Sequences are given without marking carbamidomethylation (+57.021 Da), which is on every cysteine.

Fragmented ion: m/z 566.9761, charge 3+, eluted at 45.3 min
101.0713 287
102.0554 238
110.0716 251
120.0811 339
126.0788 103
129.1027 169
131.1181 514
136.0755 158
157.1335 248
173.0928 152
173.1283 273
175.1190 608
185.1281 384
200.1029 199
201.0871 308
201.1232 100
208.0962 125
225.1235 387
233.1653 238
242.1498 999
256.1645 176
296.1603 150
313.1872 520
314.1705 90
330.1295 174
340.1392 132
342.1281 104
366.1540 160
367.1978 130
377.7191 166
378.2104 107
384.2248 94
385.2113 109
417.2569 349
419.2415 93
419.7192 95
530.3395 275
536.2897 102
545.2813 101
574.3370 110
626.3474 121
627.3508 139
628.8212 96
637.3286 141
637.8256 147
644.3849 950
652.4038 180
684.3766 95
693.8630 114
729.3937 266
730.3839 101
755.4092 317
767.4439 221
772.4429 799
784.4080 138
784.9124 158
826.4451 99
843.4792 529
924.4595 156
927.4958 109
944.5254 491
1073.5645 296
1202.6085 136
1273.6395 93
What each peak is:
417.2569 → y3
530.3395 → y4
644.3849 → y5
772.4429 → y6
843.4792 → y7
944.5254 → y8
1073.5645 → y9
1202.6085 → y10
1273.6395 → y11
637.3286 → y11 2+
693.8630 → y12 2+
729.3937 → y13 2+
242.1498 → b2
313.1872 → b3
626.3474 → b6
627.3508 → y5-NH3
755.4092 → y6-NH3
378.2104 → y6-NH3 2+
826.4451 → y7-NH3
628.8212 → y11-NH3 2+
784.4080 → y14-H2O 2+
784.9124 → y14-NH3 2+
225.1235 → b2-NH3
296.1603 → b3-NH3
157.1335 → int. AL-CO
173.0928 → int. TA
185.1281 → int. AL
200.1029 → int. QA
201.0871 → int. AE
256.1645 → int. ALA
314.1705 → int. LAE
330.1295 → int. AEE
384.2248 → int. QALA
385.2113 → int. ALAE
101.0713 → immonium Q
102.0554 → immonium E
637.8256 → y11 2+ iso1
Candidate: IQALAEETAQNLKRN
Confidence: 99%
Formula: C71H123N23O25
Theoretical neutral mass: 1697.9060 Da
Error: +0.2 ppm
Intensity explained: 68%
Protein's organism: Homo sapiens
Order taken from the database: I1-Q2, K13-N15

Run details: Derived from Homo sapiens. The experiment used HCD for fragmentation.